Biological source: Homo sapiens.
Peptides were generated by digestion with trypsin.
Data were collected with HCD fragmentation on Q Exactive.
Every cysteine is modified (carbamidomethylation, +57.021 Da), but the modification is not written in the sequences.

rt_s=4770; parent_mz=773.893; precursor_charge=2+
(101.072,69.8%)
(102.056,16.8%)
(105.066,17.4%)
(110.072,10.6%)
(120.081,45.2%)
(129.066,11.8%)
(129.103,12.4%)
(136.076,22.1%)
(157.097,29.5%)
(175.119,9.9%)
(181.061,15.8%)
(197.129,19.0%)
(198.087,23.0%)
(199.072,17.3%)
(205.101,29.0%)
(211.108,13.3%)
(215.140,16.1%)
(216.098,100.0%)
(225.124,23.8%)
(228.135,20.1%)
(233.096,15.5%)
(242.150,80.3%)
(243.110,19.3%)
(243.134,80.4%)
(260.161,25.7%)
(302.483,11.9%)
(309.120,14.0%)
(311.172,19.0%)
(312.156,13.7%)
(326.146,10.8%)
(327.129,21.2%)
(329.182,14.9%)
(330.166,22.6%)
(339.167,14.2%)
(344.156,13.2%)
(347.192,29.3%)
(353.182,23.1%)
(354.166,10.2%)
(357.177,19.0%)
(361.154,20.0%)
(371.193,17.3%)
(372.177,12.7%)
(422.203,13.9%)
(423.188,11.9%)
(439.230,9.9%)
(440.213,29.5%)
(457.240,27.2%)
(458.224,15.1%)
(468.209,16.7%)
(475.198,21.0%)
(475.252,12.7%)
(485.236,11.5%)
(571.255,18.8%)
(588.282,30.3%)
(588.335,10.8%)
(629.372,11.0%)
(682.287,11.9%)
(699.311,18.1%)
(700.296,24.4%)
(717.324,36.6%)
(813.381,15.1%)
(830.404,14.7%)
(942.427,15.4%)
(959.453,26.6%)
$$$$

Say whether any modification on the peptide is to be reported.
No.

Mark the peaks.
  260.16 y2 +QL
  347.19 y3 +S
  475.25 y4 +Q
  588.34 y5 +L
  233.10 b2 +TM
  361.15 b3 +Q
  475.20 b4 +N
  588.28 b5 +L
  717.32 b6 +E
  830.40 b7 +I
  959.45 b8 +E
  242.15 y2-H2O
  243.13 y2-NH3
  329.18 y3-H2O
  330.17 y3-NH3
  457.24 y4-H2O
  458.22 y4-NH3
  571.26 b5-NH3
  699.31 b6-H2O
  700.30 b6-NH3
  813.38 b7-NH3
  942.43 b8-NH3
  205.10 a2
  326.15 internal QSQ-H2O
  339.17 internal NLE-H2O
  344.16 internal QSQ
  353.18 internal ELQ-H2O
  354.17 internal EIE-H2O
  357.18 internal NLE
  371.19 internal ELQ
  372.18 internal EIE
  485.24 internal QNLE
  101.07 immonium Q
  102.06 immonium E

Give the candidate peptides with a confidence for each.
TMQNLEIELQSQL [near certain, 99%]

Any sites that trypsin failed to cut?
Zero missed sites.